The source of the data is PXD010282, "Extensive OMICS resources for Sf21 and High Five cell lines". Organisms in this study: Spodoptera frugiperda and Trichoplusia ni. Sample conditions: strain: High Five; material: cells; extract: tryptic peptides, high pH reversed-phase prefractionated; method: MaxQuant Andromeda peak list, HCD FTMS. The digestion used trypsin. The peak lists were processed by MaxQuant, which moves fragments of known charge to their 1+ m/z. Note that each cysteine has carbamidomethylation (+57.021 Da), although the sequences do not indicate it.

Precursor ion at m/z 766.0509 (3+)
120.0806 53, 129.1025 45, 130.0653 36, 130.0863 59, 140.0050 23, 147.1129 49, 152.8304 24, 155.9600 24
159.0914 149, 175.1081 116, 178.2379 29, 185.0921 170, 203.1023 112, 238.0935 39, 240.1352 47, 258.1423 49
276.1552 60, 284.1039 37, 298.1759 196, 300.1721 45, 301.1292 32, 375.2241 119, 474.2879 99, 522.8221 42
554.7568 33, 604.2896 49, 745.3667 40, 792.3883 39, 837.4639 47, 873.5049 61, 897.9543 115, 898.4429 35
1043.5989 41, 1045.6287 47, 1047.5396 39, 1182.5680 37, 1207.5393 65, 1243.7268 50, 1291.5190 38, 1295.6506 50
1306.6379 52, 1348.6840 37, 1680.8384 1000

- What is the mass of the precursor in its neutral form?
  Evaluating 3 × (m/z − 1.00728) gives 2295.131 Da.

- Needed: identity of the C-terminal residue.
  K, that is, lysine.

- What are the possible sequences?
  TTLWNPGCDHAGIATQVVVEK
Match confidence: confident

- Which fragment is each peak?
  129.1025 y1-H2O
130.0863 y1-NH3
147.1129 y1
159.0914 immonium W
175.1081 a2
185.0921 b2-H2O
203.1023 b2
258.1423 y2-H2O
276.1552 y2
298.1759 b3-H2O
300.1721 internal-LW
301.1292 internal-WN
375.2241 y3
474.2879 y4
792.3883 y15++
873.5049 y8
897.9543 y17++
1043.5989 y10
1047.5396 y19++
1680.8384 y16

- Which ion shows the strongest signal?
  The peak at m/z 1680.8384 comes from y16, that is, the last 16 residues (PGCDHAGIATQVVVEK), charge 1+.